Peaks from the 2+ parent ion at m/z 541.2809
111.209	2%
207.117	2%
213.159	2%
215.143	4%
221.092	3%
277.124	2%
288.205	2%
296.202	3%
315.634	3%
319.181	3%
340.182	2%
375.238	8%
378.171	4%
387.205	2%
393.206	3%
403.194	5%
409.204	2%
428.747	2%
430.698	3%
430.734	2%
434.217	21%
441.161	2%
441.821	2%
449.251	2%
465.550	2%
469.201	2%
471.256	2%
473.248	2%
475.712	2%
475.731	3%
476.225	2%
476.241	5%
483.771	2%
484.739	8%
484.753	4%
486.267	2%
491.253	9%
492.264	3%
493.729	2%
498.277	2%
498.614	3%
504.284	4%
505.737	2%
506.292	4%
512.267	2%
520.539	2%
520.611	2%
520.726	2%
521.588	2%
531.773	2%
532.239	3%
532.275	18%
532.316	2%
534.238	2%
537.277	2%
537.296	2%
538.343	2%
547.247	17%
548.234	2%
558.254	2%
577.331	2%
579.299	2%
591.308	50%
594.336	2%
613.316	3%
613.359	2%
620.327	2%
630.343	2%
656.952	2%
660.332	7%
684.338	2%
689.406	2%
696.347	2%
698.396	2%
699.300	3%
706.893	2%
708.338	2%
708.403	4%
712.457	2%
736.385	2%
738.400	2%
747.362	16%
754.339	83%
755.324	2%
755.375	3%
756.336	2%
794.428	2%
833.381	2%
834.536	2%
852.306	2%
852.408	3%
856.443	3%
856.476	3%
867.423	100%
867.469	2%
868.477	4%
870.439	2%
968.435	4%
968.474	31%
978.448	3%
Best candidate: LTLM(diox)SESLR 90%
Mods: dioxidation on M4
Calculated monoisotopic mass: 1080.5485 Da
Precursor mass error: -1.2 ppm
Matched intensity: 61%
Cleavages seen: 7 of 8
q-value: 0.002
Order taken from the database: L8-R9
Peak annotations:
mz,ion
867.423,y7
754.339,y6
591.308,y5
968.474,y8
434.217,y7^2
532.275,precursor-H2O^2
491.253,b4
484.739,y8^2
375.238,y3
215.143,b2
504.284,y4
378.171,int(TLM(diox))
475.731,y8-H2O^2
288.205,y2
486.267,y4-H2O
277.124,int(LM(diox))
476.225,y8-NH3^2
473.248,b4-H2O

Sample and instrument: Proteins were subjected to digestion with trypsin. The spectra were recorded on timsTOF Pro.